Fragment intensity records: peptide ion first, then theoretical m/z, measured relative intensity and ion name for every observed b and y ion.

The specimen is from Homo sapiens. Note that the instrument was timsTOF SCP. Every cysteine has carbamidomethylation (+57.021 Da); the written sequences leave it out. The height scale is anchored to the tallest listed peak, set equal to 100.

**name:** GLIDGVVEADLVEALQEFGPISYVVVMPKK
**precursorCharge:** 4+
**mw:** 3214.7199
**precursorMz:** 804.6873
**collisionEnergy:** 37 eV
peak_mz      Relative     Annotation
======================================
284.20       75           b(3)
372.26       77           y(3)
399.22       61           b(4)
456.25       42           b(5)
555.31       44           b(6)
654.38       55           b(7)
797.44       79           y(14)²⁺
800.51       56           y(7)
861.47       82           y(15)²⁺
969.49       44           b(10)
1260.74      100          y(11)
1310.68      15           b(13)

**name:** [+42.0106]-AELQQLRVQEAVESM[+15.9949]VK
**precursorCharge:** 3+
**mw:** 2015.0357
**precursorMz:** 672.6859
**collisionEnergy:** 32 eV
peak_mz      Relative     Annotation
======================================
356.18       70           b(3)
441.25       90           b(7)²⁺
480.25       56           y(4)
554.81       73           b(9)²⁺
609.29       17           y(5)
702.88       65           y(12)²⁺
708.36       62           y(6)
725.38       64           b(6)
766.91       100          y(13)²⁺
779.40       86           y(7)
830.94       62           y(14)²⁺
881.48       60           b(7)
887.48       61           y(15)²⁺
908.44       71           y(8)
980.55       75           b(8)
1036.50      72           y(9)

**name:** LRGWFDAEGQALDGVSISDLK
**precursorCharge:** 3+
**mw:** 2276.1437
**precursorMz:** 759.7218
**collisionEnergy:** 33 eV
peak_mz      Relative     Annotation
======================================
409.73       70           y(8)²⁺
423.72       77           b(7)²⁺
462.26       47           y(4)
488.24       86           b(8)²⁺
513.29       67           b(4)
516.75       57           b(9)²⁺
523.79       66           y(10)²⁺
559.31       65           y(11)²⁺
575.34       43           y(5)
580.78       100          b(10)²⁺
616.30       50           b(11)²⁺
623.34       57           y(12)²⁺
660.36       46           b(5)
662.37       28           y(6)
672.84       49           b(12)²⁺
730.35       68           b(13)²⁺
758.86       46           b(14)²⁺
761.44       24           y(7)
775.39       51           b(6)
818.46       39           y(8)
846.43       26           b(7)
851.91       45           b(16)²⁺
933.49       42           y(9)
975.47       41           b(8)
1032.49      11           b(9)
1046.57      44           y(10)
1117.61      55           y(11)
1160.55      5            b(10)
1231.59      9            b(11)
1245.67      22           y(12)
1302.69      36           y(13)
1516.72      32           b(14)

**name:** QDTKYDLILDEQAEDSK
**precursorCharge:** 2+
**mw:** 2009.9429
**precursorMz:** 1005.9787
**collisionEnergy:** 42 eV
peak_mz      Relative     Annotation
======================================
349.17       91           y(3)
478.21       92           y(4)
549.25       100          y(5)
751.33       8            b(6)
806.35       60           y(7)
864.41       58           b(7)
921.38       21           y(8)
977.49       53           b(8)
1034.46      52           y(9)
1260.63      46           y(11)

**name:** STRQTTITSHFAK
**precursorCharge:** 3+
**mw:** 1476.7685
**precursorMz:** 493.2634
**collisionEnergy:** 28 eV
peak_mz      Relative     Annotation
======================================
218.15       35           y(2)
237.13       33           b(4)²⁺
338.17       31           b(6)²⁺
345.19       28           b(3)
345.68       37           y(6)²⁺
365.22       29           y(3)
402.22       37           y(7)²⁺
445.24       30           b(8)²⁺
452.75       54           y(8)²⁺
473.25       89           b(4)
502.28       22           y(4)
503.27       23           y(9)²⁺
557.29       28           b(10)²⁺
567.30       45           y(10)²⁺
574.29       39           b(5)
589.31       52           y(5)
630.82       35           b(11)²⁺
645.35       26           y(11)²⁺
666.34       61           b(12)²⁺
675.34       58           b(6)
690.36       100          y(6)
695.88       39           y(12)²⁺
788.43       44           b(7)
803.44       57           y(7)
889.47       8            b(8)
904.49       28           y(8)
976.51       8            b(9)
1005.54      17           y(9)
1113.56      24           b(10)

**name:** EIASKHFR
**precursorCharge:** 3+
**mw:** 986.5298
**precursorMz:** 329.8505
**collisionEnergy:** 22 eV
peak_mz      Relative     Annotation
======================================
243.13       8            b(2)
294.17       25           y(4)²⁺
322.19       20           y(2)
373.21       27           y(6)²⁺
407.22       20           b(7)²⁺
459.25       23           y(3)
529.30       5            b(5)
587.34       100          y(4)

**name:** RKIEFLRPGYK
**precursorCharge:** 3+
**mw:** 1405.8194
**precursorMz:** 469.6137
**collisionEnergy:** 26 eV
peak_mz      Relative     Annotation
======================================
310.18       33           y(2)
337.70       67           b(5)²⁺
367.20       16           y(3)
398.29       47           b(3)
440.76       60           y(7)²⁺
464.25       42           y(4)
472.30       39           b(7)²⁺
527.33       55           b(4)
549.33       100          b(9)²⁺
620.35       16           y(5)
630.86       50           b(10)²⁺
674.40       17           b(5)
733.44       28           y(6)
787.48       24           b(6)
880.50       25           y(7)

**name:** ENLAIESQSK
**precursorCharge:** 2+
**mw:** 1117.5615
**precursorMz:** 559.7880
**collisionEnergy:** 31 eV
peak_mz      Relative     Annotation
======================================
357.18       65           b(3)
362.20       100          y(3)
428.21       92           b(4)
449.24       71           y(4)
578.28       85           y(5)
691.36       60           y(6)
762.40       49           y(7)
875.48       46           y(8)

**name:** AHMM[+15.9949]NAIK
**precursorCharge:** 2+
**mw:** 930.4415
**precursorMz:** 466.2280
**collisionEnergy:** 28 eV
peak_mz      Relative     Annotation
======================================
260.20       39           y(2)
331.23       100          y(3)
487.18       44           b(4)
592.31       64           y(5)
601.22       79           b(5)
672.26       66           b(6)
723.35       70           y(6)
785.34       76           b(7)

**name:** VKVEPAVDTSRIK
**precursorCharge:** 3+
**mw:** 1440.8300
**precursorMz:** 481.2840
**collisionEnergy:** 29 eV
peak_mz      Relative     Annotation
======================================
260.20       14           y(2)
327.24       23           b(3)
360.21       40           y(6)²⁺
409.74       30           y(7)²⁺
416.30       19           y(3)
445.26       37           y(8)²⁺
456.28       54           b(4)
470.26       51           b(9)²⁺
493.79       92           y(9)²⁺
503.33       51           y(4)
553.33       34           b(5)
558.31       13           y(10)²⁺
604.38       100          y(5)
607.84       34           y(11)²⁺
624.37       20           b(6)
671.89       28           y(12)²⁺
719.40       78           y(6)
818.47       41           y(7)
838.47       22           b(8)
889.51       27           y(8)
986.56       17           y(9)

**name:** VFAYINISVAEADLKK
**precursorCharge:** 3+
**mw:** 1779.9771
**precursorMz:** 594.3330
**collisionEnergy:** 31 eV
peak_mz      Relative     Annotation
======================================
247.14       54           b(2)
275.21       64           y(2)
318.18       7            b(3)
481.24       56           b(4)
503.32       44           y(4)
574.36       70           y(5)
594.33       100          b(5)
594.34       83           y(11)²⁺
703.40       43           y(6)
708.37       49           b(6)
732.41       43           y(13)²⁺
767.93       64           y(14)²⁺
774.44       82           y(7)
873.50       37           y(8)
960.54       36           y(9)
1073.62      59           y(10)
1187.66      35           y(11)

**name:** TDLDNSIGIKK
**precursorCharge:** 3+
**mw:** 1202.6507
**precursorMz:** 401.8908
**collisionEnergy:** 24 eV
peak_mz      Relative     Annotation
======================================
275.21       98           y(2)
445.31       56           y(4)
558.40       66           y(5)
645.43       48           y(6)
759.47       66           y(7)
874.50       100          y(8)